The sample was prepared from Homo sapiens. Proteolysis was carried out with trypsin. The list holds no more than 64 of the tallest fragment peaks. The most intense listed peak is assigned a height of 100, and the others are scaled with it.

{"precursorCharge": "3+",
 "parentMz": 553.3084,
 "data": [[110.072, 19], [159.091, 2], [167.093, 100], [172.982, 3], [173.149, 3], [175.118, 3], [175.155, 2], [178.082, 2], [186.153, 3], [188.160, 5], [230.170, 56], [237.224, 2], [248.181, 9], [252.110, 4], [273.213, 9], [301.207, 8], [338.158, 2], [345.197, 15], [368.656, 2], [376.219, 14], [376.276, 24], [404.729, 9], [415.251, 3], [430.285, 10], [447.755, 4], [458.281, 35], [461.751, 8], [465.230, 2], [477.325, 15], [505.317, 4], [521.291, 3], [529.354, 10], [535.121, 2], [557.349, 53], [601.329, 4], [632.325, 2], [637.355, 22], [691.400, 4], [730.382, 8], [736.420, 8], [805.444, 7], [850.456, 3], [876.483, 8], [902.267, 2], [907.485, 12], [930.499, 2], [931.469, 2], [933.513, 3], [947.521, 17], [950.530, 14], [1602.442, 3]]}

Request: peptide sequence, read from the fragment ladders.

The precursor ion (m/z 553.3084, charge 3+) has a neutral mass of 1656.903 Da.

y ladder from the C-terminus, baseline water + proton = 19.018:
y1 376.276: +357.258 = K(+229.16)
y2 477.325: +101.049 = T
y3 637.355: +160.030 = C(+57.02)
y4 736.420: +99.065 = V
y5 850.456: +114.036 = N
y6 907.485: +57.029 = G
Interval from the last y ion to the full peptide (MH+): 750.43 = an open gap

b series, read from the N-terminus, beginning at a proton (1.007):
b1 345.197: +344.190 = D with the terminal +229.16
b2 458.281: +113.084 = L/I
b3 557.349: +99.068 = V

Between the cleavages of b 557.349 and y 907.485, by the precursor mass: 194.08 = H(+57.02)

The matched sequence, (tmt)-DLVH(cam)GNVC(cam)TK(tmt), has a theoretical mass of 1656.902 Da. These steps cannot tell L from I.

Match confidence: 90%
Annotation: 110.072 [immonium H], 230.170 [tag ion], 252.110 [internal H(cam)G], 345.197 [b1], 376.219 [b4 2+], 376.276 [y1], 404.729 [b5 2+], 430.285 [a2], 458.281 [b2], 461.751 [b6 2+], 477.325 [y2], 529.354 [a3], 557.349 [b3], 637.355 [y3], 736.420 [y4], 850.456 [y5], 907.485 [y6]